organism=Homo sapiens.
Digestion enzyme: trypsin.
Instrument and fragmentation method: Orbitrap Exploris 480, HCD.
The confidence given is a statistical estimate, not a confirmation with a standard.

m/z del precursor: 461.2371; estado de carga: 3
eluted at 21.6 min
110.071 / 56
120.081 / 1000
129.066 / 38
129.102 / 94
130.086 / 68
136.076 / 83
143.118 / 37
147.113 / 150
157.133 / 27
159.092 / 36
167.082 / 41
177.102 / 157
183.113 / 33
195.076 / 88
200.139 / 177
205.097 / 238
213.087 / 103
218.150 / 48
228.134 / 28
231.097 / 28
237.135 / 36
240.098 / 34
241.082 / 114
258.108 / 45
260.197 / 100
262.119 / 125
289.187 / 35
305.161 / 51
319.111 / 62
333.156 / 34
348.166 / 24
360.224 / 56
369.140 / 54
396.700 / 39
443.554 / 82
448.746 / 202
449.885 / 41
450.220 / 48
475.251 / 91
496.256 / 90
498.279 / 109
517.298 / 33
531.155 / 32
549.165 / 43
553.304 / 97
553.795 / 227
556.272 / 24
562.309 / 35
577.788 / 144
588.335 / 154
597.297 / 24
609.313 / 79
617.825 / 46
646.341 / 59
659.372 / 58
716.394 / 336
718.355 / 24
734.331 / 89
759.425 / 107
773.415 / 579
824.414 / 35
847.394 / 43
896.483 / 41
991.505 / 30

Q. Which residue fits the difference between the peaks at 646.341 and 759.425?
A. A difference of 113.084 is observed; it matches leucine or isoleucine (L/I), residue mass 113.084.

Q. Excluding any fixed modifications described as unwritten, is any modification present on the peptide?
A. No modifications to list.

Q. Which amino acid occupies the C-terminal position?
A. Lysine, symbol K.

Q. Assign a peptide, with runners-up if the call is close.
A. EEQVHLEQEIK (secure)

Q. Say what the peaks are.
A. 110.071 imm. H; 129.102 y1-H2O; 130.086 y1-NH3; 147.113 y1; 231.097 a2; 241.082 b2-H2O; 260.197 y2; 369.140 b3-H2O; 448.746 y7 2+; 498.279 y8 2+; 517.298 y4; 553.304 y9-H2O 2+; 553.795 y9-NH3 2+; 562.309 y9 2+; 617.825 y10-H2O 2+; 646.341 y5; 718.355 b6-H2O; 759.425 y6; 847.394 b7-H2O; 896.483 y7
Probably mixed in: FGGALDAAAK [z=2] - 205.097 b2; 218.150 y2; 262.119 b3; 289.187 y3; 333.156 b4; 360.224 y4; 475.251 y5; 588.335 y6; 659.372 y7; 716.394 y8; 773.415 y9